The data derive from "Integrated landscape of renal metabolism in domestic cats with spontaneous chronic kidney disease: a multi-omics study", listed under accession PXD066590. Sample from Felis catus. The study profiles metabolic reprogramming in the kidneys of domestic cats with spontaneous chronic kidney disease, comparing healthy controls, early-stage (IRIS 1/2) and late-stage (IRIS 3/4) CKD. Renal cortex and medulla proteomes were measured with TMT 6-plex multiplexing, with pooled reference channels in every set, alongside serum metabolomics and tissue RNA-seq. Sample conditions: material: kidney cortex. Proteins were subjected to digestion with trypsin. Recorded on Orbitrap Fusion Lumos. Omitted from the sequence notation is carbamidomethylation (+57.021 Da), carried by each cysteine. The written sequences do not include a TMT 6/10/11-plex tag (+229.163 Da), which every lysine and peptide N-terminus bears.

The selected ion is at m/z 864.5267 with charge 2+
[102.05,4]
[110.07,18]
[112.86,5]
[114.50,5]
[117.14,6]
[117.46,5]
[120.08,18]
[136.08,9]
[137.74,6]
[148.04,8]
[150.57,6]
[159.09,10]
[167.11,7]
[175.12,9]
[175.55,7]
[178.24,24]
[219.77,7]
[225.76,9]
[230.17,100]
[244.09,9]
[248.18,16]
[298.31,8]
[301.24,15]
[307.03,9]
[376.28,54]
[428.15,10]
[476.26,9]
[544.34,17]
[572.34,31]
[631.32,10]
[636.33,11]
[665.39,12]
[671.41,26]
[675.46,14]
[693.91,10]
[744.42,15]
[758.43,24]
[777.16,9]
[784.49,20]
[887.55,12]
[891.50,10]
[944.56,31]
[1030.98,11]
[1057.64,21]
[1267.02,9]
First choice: VGWVLGPDSLVK
Conf.: confident, 99%
Precursor error: +0.1 ppm
Backbone bonds with an ion: 6 of 11
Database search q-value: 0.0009
Protein match: Aminotransferase class I/classII large domain-containing protein (KYAT1, A0ABI8AII4)
Protein positions: 291-302
Residues whose order the peaks leave open: V1-W3, P7-D8, S9-V11
Ions assigned:
230.17 cleaved tag
376.28 y1+
944.56 y7+
572.34 b3+
671.41 b4+
1057.64 y8+
784.49 b5+
544.34 a3+
301.24 a1+
675.46 y4+
887.55 y6+
159.09 immonium W